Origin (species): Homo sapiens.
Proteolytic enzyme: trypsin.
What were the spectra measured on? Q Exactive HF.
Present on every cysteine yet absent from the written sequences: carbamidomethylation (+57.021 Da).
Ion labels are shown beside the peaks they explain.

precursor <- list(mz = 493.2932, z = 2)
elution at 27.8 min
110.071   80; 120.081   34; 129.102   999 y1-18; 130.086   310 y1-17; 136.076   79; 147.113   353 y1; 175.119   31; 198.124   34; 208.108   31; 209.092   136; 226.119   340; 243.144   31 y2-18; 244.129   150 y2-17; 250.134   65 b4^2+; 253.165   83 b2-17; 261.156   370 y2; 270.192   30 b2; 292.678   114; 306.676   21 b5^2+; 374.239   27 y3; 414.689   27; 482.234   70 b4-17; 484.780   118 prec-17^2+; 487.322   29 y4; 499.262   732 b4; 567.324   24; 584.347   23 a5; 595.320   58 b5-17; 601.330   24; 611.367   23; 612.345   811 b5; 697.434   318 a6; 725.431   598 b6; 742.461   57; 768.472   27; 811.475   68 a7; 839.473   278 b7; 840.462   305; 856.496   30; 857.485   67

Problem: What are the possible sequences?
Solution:
* IRNDLLNK - near certain, 99%